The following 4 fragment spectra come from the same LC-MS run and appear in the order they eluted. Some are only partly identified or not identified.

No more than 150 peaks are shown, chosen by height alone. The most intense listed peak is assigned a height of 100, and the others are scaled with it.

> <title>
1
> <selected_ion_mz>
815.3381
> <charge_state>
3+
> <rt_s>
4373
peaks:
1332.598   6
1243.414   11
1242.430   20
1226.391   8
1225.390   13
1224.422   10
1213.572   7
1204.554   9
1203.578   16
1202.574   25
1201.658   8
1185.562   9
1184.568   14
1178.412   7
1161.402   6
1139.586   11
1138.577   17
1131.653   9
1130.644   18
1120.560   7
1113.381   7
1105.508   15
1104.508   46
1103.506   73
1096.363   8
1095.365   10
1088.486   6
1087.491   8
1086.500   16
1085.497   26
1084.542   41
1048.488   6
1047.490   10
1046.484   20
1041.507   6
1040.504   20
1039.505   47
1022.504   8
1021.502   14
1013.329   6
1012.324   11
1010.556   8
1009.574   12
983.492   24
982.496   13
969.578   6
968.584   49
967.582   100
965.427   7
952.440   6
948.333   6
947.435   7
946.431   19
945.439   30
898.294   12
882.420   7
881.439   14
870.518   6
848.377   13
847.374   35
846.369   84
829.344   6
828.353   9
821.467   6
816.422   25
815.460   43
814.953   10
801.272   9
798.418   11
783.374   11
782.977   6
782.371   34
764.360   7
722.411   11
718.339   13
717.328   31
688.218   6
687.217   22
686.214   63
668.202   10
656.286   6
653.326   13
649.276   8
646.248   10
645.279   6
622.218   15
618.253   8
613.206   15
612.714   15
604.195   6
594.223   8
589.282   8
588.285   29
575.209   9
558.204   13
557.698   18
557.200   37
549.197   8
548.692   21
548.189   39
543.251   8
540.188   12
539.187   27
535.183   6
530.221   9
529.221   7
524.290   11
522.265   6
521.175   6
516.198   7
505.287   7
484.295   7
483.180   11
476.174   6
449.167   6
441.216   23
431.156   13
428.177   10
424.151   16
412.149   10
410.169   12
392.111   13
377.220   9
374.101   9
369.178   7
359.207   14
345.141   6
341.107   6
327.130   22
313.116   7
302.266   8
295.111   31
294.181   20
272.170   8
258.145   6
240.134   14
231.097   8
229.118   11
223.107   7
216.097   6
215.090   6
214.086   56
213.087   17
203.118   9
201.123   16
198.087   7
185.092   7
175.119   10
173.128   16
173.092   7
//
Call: FMEDM(+31.99)PDNTEVGTVEEFM(+15.99)FK
P(correct): 0.45
Other candidates: FM(+31.99)EDMPDNTEVGTVEEFM(+15.99)FK (confidence 0.40)
Taxon: Ectocarpus siliculosus
Interpreted peaks, taking the likeliest candidate:
| m/z | ion |
|---|---|
| 846.369 | y6 |
| 1103.506 | y9 |
| 686.214 | b5 |
| 1039.505 | y9-64 |
| 1104.508 | y9 M+1 |
| 847.374 | y6 M+1 |
| 782.371 | y6-64 |
| 717.328 | y5 |
| 945.439 | y7 |
| 588.285 | y4 |
| 1085.497 | y9-18 |
| 1202.574 | y10 |
| 441.216 | y3 |
| 327.130 | int PDN |
| 687.217 | b5 M+1 |
| 1242.430 | b10 |
| 1040.504 | y9-64 M+1 |
| 294.181 | y2 |
| 1046.484 | y8 |
| 1138.577 | y10-64 |
| 1203.578 | y10 M+1 |
| 424.151 | int EFM(+15.99) |
| 1086.500 | y9-18 M+1 |
| 1105.508 | y9 M+2 |
| 240.134 | int VGT-18 |
| 1184.568 | y10-18 |
| 881.439 | y7-64 |
| 653.326 | y5-64 |
| 1225.390 | b10-17 |
| 848.377 | y6 M+2 |
| 898.294 | b7 |
| 1139.586 | y10-64 M+1 |
| 783.374 | y6-64 M+1 |
| 524.290 | y4-64 |
| 1047.490 | y8 M+1 |
| 1095.365 | b9-18 |
| 428.177 | int PDNT |
| 1224.422 | b10-18 |
| 668.202 | b5-18 |
| 828.353 | y6-18 |
| 377.220 | y3-64 |
| 1185.562 | y10-18 M+1 |
| 543.251 | y9-18^2 |
| 1226.391 | b10-17 M+1 |
| 1096.363 | b9-18 M+1 |
| 1113.381 | b9 |
| 258.145 | int VGT |
| 1041.507 | y9-64 M+2 |
| 688.218 | b5 M+2 |
| 1048.488 | y8 M+2 |
| 345.141 | int NTE |
| 656.286 | int PDNTEV |
| 829.344 | y6-17 |

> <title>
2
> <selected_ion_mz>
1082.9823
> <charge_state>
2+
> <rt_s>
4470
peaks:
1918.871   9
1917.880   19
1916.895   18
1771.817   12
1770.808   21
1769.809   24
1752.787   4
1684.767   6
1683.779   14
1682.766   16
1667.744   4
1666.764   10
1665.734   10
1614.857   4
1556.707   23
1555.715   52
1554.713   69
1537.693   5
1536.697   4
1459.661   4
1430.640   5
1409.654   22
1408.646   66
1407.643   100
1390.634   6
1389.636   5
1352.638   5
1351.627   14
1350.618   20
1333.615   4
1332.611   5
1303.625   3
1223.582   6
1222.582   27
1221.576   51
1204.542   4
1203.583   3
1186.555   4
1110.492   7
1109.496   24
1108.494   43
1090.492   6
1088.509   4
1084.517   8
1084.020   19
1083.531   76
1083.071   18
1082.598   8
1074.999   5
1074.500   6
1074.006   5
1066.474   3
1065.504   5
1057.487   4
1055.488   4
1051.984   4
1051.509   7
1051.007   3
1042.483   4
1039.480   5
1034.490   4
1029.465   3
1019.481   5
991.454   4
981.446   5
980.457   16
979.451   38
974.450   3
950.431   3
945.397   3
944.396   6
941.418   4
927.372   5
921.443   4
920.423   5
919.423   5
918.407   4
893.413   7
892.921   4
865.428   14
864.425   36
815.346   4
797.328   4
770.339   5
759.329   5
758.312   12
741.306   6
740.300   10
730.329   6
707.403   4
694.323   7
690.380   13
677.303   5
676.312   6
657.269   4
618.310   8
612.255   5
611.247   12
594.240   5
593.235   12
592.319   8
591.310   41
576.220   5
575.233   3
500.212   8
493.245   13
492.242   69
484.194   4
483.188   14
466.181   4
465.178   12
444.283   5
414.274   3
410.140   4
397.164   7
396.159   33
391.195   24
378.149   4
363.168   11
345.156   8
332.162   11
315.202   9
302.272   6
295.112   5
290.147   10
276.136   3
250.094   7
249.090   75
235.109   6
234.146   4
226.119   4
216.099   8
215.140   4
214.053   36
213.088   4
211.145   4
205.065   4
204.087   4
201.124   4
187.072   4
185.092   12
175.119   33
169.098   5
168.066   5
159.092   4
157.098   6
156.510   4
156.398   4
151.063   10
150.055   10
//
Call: TM(+15.99)FSQFGELEDC(+71.04)VVTTDR
P(correct): 0.90
Modifications: oxidation on M2 and propionamide on C12
Mass error: +2.2 ppm
Matched intensity: 72%
Taxon: Ectocarpus siliculosus
Interpreted peaks:
| m/z | ion |
|---|---|
| 1407.643 | y12 |
| 249.090 | b2 |
| 1554.713 | y13 |
| 492.242 | y4 |
| 1408.646 | y12 M+1 |
| 1555.715 | y13 M+1 |
| 1221.576 | y10 |
| 1108.494 | y9 |
| 591.310 | y5 |
| 979.451 | y8 |
| 864.425 | y7 |
| 175.119 | y1 |
| 396.159 | b3 |
| 1222.582 | y10 M+1 |
| 1769.809 | y15 |
| 1109.496 | y9 M+1 |
| 391.195 | y3 |
| 1556.707 | y13 M+2 |
| 1409.654 | y12 M+2 |
| 1770.808 | y15 M+1 |
| 1350.618 | y11 |
| 1916.895 | y16 |
| 980.457 | y8 M+1 |
| 1682.766 | y14 |
| 865.428 | y7 M+1 |
| 1351.627 | y11 M+1 |
| 1683.779 | y14 M+1 |
| 483.188 | b4 |
| 493.245 | y4 M+1 |
| 690.380 | y6 |
| 758.312 | b6 |
| 611.247 | b5 |
| 185.092 | b2-64 |
| 593.235 | b5-18 |
| 465.178 | b4-18 |
| 1771.817 | y15 M+2 |
| 332.162 | b3-64 |
| 363.168 | int FSQ |
| 290.147 | y2 |
| 1665.734 | y14-17 |
| 740.300 | b6-18 |
| 592.319 | y5 M+1 |
| 216.099 | int SQ |
| 345.156 | int FSQ-18 |
| 1110.492 | y9 M+2 |
| 694.323 | b6-64 |
| 250.094 | b2 M+1 |
| 397.164 | b3 M+1 |
| 1390.634 | y12-17 |
| 1223.582 | y10 M+2 |
| 1090.492 | y9-18 |
| 741.306 | b6-18 M+1 |
| 235.109 | int FS |
| 944.396 | b8 |
| 295.112 | int M(+15.99)F |
| 1332.611 | y11-18 |
| 594.240 | b5-18 M+1 |
| 1537.693 | y13-17 |
| 1389.636 | y12-18 |
| 612.255 | b5 M+1 |
| 1352.638 | y11 M+2 |
| 1333.615 | y11-18 M+1 |
| 815.346 | b7 |
| 1752.787 | y15-17 |
| 466.181 | b4-18 M+1 |
| 484.194 | b4 M+1 |
| 378.149 | b3-18 |
| 797.328 | b7-18 |
| 201.124 | int VT |
| 1536.697 | y13-18 |
| 187.072 | int GE |
| 1204.542 | y10-17 |
| 276.136 | int QF |
| 950.431 | y16-17^2 |
| 945.397 | b8 M+1 |
| 1203.583 | y10-18 |

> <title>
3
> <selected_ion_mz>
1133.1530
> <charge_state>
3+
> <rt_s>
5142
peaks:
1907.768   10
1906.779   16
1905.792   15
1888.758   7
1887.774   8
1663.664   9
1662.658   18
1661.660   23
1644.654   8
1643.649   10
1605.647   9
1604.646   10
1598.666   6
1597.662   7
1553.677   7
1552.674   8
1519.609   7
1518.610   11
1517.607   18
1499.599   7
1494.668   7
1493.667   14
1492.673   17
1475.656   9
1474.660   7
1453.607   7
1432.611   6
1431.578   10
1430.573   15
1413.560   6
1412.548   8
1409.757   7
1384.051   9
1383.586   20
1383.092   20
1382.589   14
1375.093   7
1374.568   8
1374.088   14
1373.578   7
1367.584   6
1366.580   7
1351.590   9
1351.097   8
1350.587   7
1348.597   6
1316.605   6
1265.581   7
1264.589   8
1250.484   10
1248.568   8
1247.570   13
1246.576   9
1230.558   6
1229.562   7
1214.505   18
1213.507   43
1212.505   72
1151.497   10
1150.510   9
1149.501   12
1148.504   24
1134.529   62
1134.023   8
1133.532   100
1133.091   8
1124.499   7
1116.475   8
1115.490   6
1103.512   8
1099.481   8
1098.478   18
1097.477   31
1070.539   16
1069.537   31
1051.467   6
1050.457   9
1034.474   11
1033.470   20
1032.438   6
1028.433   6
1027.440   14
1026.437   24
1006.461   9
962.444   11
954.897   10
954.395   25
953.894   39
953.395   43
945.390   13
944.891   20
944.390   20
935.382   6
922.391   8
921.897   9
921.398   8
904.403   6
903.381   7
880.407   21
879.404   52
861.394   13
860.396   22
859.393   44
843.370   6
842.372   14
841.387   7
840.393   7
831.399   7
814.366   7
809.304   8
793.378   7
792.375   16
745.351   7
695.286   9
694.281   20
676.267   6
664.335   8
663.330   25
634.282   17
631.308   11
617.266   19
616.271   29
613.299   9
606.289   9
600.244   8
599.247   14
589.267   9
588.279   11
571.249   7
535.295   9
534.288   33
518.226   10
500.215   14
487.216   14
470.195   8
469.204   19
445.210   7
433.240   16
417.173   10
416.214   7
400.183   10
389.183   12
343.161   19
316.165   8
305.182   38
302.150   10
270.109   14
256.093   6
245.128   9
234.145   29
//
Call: NVEGSFPGDFTLGGNPFGSSW(+31.99)DAM(+15.99)SEETQASK
P(correct): 0.90
Modifications: dioxidation on W21 and oxidation on M24
Mass error: +0.2 ppm
Matched intensity: 67%
Interpreted peaks:
| m/z | ion |
|---|---|
| 1212.505 | y11 |
| 879.404 | y8 |
| 1213.507 | y11 M+1 |
| 953.395 | y17^2 |
| 953.894 | y17^2 M+1 |
| 305.182 | y3 |
| 534.288 | y5 |
| 1097.477 | y10 |
| 616.271 | b6-18 |
| 234.145 | y2 |
| 663.330 | y6 |
| 954.395 | y17^2 M+2 |
| 1026.437 | y9 |
| 1148.504 | y11-64 |
| 1661.660 | y15 |
| 880.407 | y8 M+1 |
| 944.891 | y17-18^2 M+1 |
| 1383.092 | y26^2 M+1 |
| 694.281 | int PFGSSW(+31.99) |
| 944.390 | y17-18^2 |
| 1383.586 | y26^2 M+2 |
| 343.161 | b3 |
| 469.204 | b5-18 |
| 1098.478 | y10 M+1 |
| 1662.658 | y15 M+1 |
| 1517.607 | y13 |
| 1214.505 | y11 M+2 |
| 634.282 | b6 |
| 1492.673 | b15 |
| 1906.779 | y17 M+1 |
| 792.375 | y7 |
| 433.240 | y4 |
| 1905.792 | y17 |
| 1430.573 | y12 |
| 1027.440 | y9 M+1 |
| 270.109 | int PGD |
| 1493.667 | b15 M+1 |
| 1382.589 | y26^2 |
| 487.216 | b5 |
| 1374.088 | y26-18^2 M+1 |
| 945.390 | y17-18^2 M+2 |
| 1247.570 | b12-17 |
| 1149.501 | y11-64 M+1 |
| 389.183 | int GSFP |
| 631.308 | int PGDFTL |
| 1518.610 | y13 M+1 |
| 962.444 | y9-64 |
| 1431.578 | y12 M+1 |
| 1643.649 | y15-18 |
| 954.897 | y17^2 M+3 |
| 1604.646 | y14 |
| 518.226 | int PGDFT |
| 400.183 | b4 |
| 302.150 | int FPG |
| 1151.497 | b11 |
| 1907.768 | y17 M+2 |
| 1246.576 | b12-18 |
| 921.897 | y17-64^2 M+1 |
| 1663.664 | y15 M+2 |
| 1475.656 | b15-17 |
| 1605.647 | y14 M+1 |
| 695.286 | int PFGSSW(+31.99) M+1 |
| 606.289 | a6 |
| 1050.457 | b10 |
| 1351.590 | y26-64^2 M+2 |
| 535.295 | y5 M+1 |
| 245.128 | int FP |
| 1150.510 | y11-64 M+2 |
| 1264.589 | b12 |
| 1099.481 | y10 M+2 |
| 1248.568 | b12-17 M+1 |
| 664.335 | y6 M+1 |
| 921.398 | y17-64^2 |
| 1887.774 | y17-18 |
| 1644.654 | y15-18 M+1 |
| 1351.097 | y26-64^2 M+1 |
| 1373.578 | y26-18^2 |
| 1474.660 | b15-18 |
| 903.381 | b9 |
| 1597.662 | y15-64 |
| 1519.609 | y13 M+2 |
| 1494.668 | b15 M+2 |
| 1350.587 | y26-64^2 |
| 793.378 | y7 M+1 |
| 1499.599 | y13-18 |
| 1366.580 | y12-64 |
| 416.214 | y4-17 |
| 1453.607 | y13-64 |
| 1598.666 | y15-64 M+1 |
| 1367.584 | y12-64 M+1 |
| 1032.438 | b10-18 |
| 1051.467 | b10 M+1 |

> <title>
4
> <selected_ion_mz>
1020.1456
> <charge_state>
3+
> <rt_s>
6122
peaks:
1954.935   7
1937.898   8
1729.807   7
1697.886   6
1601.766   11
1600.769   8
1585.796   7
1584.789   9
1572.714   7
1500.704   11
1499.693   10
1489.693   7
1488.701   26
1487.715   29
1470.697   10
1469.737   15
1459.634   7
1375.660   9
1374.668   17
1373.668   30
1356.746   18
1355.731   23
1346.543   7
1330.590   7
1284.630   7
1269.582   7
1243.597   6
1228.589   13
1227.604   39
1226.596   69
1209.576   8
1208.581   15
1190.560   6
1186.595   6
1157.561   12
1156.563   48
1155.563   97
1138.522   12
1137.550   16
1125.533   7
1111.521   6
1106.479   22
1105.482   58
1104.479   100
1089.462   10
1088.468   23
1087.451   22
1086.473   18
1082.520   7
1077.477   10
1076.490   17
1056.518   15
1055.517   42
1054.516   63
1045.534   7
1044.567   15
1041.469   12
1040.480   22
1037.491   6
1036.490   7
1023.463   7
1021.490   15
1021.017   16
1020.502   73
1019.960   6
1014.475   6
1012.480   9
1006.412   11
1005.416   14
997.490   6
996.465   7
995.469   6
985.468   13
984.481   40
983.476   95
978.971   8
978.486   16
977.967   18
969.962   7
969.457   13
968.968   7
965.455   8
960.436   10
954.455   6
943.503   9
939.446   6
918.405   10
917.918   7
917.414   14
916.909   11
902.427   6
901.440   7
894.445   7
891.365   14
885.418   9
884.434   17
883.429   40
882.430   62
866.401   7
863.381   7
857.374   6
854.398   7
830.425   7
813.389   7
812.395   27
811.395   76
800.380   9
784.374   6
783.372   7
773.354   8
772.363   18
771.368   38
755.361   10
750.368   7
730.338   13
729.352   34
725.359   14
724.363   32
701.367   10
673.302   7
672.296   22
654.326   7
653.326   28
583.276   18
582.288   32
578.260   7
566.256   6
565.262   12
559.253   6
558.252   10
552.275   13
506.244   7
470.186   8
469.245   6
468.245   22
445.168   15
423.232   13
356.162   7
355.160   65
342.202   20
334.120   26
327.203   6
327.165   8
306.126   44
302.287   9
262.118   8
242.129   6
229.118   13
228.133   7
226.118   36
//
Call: M(+15.99)WPEW(+31.99)LNVPQELNFATATASATETFR
P(correct): 0.60
Other candidates: MW(+15.99)PEW(+31.99)LNVPQELNFATATASATETFR (confidence 0.25)
Taxon: Ectocarpus siliculosus
Interpreted peaks, taking the likeliest candidate:
| m/z | ion |
|---|---|
| 1104.479 | b8 |
| 1155.563 | y11 |
| 983.476 | y9 |
| 811.395 | y7 |
| 1226.596 | y12 |
| 355.160 | int PQE |
| 1054.516 | y10 |
| 882.430 | y8 |
| 1105.482 | b8 M+1 |
| 1156.563 | y11 M+1 |
| 306.126 | a2 |
| 1055.517 | y10 M+1 |
| 984.481 | y9 M+1 |
| 883.429 | y8 M+1 |
| 1227.604 | y12 M+1 |
| 771.368 | int PEW(+31.99)LNV |
| 226.118 | int PQ |
| 729.352 | int PQELNF |
| 582.288 | int PQELN |
| 724.363 | y6 |
| 1373.668 | y13 |
| 1487.715 | y14 |
| 653.326 | y5 |
| 812.395 | y7 M+1 |
| 334.120 | b2 |
| 468.245 | int PQEL |
| 672.296 | int PEW(+31.99)LN |
| 1106.479 | b8 M+2 |
| 1040.480 | b8-64 |
| 1087.451 | b8-17 |
| 1086.473 | b8-18 |
| 977.967 | y18^2 |
| 1374.668 | y13 M+1 |
| 1076.490 | a8 |
| 884.434 | y8 M+2 |
| 1137.550 | y11-18 |
| 1208.581 | y12-18 |
| 445.168 | int PEW(+31.99) |
| 1056.518 | y10 M+2 |
| 1005.416 | b7 |
| 891.365 | b6 |
| 969.457 | y18-17^2 |
| 423.232 | y3 |
| 552.275 | y4 |
| 1157.561 | y11 M+2 |
| 1138.522 | y11-17 |
| 1601.766 | y15 M+1 |
| 1006.412 | b7 M+1 |
| 558.252 | int PEW(+31.99)L |
| 1470.697 | y14-17 |
| 1375.660 | y13 M+2 |
| 965.455 | y9-18 |
| 1600.769 | y15 |
| 1209.576 | y12-18 M+1 |
| 262.118 | int NF |
| 1937.898 | y18-17 |
| 327.165 | y5^2 |
| 356.162 | int PQE M+1 |
| 969.962 | y18-17^2 M+1 |
| 1729.807 | y16 |
| 1036.490 | y10-18 |
| 1954.935 | y18 |
| 673.302 | int PEW(+31.99)LN M+1 |
| 654.326 | y5 M+1 |
| 228.133 | int LN |
| 968.968 | y18-18^2 |
| 1037.491 | y10-18 M+1 |
| 469.245 | int PQEL M+1 |
| 1014.475 | precursor-17^3 |
| 327.203 | int LNV |
| 559.253 | int PEW(+31.99)L M+1 |

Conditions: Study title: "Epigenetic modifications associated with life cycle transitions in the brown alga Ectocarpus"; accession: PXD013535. The analysed material came from Ectocarpus siliculosus. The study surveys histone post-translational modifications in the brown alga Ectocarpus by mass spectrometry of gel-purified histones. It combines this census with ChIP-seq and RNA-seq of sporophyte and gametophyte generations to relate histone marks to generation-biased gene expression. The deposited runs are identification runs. Conditions of this sample: strain: Ec32; material: histones from isolated nuclei; extract: acid-extracted histones, SDS-PAGE gel band, protease digest. Enzyme used for proteolysis: trypsin. The measurements used Q Exactive HF-X as the mass spectrometer and HCD for fragmentation.